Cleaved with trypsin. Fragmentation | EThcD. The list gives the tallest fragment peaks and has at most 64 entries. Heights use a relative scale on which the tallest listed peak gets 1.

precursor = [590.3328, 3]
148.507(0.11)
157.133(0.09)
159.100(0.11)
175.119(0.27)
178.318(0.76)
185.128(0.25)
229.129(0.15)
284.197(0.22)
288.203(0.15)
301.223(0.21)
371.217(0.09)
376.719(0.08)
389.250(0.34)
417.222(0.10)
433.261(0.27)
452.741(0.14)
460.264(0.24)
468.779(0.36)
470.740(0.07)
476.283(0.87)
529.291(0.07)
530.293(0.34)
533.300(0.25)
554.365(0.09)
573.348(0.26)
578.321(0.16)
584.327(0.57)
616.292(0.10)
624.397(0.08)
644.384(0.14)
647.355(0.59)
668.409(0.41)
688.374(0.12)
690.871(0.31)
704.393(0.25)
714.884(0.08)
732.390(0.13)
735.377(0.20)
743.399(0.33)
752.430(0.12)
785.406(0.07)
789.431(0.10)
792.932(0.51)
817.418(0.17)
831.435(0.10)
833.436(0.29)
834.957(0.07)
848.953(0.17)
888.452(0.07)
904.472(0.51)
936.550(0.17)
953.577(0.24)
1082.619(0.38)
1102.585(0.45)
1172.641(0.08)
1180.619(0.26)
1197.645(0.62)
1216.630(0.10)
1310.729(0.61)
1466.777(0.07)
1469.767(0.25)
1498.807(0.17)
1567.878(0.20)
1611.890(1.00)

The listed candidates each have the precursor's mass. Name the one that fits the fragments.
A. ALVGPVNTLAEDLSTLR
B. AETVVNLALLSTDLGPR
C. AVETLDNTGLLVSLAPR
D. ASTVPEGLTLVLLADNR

Answer: A
b, y, c and z ions matched: 35 for A, 3 for B, 3 for C and 3 for D.

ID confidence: very strong
Peak labels:
- a2, 157.133
- z1, 159.100
- y1, 175.119
- b2, 185.128
- b3, 284.197
- y2, 288.203
- c3, 301.223
- y3, 389.250
- y7²⁺, 417.222
- y8²⁺, 452.741
- z4, 460.264
- y4, 476.283
- c6, 554.365
- z5, 573.348
- precursor-H2O³⁺, 584.327
- c7, 668.409
- z6, 688.374
- y6, 704.393
- y13²⁺, 714.884
- y14²⁺, 743.399
- b8, 752.430
- y15²⁺, 792.932
- z7, 817.418
- y7, 833.436
- z8, 888.452
- y8, 904.472
- b10, 936.550
- c10, 953.577
- c11, 1082.619
- z10, 1102.585
- b12, 1180.619
- c12, 1197.645
- z11, 1216.630
- c13, 1310.729
- z14, 1469.767
- c15, 1498.807
- c16, 1611.890